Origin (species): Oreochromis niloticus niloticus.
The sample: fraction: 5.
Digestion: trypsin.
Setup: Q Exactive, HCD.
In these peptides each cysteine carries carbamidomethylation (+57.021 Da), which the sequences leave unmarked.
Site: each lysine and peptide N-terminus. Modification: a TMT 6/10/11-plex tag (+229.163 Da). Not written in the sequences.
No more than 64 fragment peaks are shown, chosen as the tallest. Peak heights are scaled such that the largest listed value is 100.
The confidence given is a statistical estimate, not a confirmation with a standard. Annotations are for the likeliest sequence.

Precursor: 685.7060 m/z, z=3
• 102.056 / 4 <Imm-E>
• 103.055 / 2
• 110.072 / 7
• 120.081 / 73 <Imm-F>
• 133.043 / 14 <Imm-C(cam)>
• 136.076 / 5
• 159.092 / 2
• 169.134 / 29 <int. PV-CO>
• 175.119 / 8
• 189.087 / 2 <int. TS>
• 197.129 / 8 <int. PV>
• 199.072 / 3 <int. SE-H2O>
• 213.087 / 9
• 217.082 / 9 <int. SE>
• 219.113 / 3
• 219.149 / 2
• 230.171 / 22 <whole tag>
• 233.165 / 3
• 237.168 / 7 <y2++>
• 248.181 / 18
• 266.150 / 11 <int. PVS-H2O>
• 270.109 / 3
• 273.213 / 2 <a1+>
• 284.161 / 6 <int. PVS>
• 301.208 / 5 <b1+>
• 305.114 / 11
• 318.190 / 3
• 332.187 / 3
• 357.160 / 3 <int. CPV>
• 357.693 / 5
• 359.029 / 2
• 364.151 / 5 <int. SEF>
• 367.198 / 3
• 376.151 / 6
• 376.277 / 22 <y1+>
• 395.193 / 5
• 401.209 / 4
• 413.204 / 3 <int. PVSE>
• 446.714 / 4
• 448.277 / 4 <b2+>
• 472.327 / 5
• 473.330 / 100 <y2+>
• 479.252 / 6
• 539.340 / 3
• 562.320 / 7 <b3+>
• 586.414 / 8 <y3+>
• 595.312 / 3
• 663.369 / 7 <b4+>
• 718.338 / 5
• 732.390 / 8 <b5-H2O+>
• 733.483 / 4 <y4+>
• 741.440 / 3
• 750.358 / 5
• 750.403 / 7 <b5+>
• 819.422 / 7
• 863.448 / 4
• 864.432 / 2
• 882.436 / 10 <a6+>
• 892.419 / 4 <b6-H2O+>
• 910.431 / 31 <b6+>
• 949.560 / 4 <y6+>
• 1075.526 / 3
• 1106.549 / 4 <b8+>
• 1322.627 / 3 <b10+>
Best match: AFNTSCPVSEFIPK 0.99
Formula: C88[13C]8H149N19[15N]2O26S
Monoisotopic mass: 2054.0912 Da
Precursor mass error: +2.4 ppm
Matched intensity: 73%
Backbone bonds with an ion: 11 of 13
Observed mass: 2054.096 Da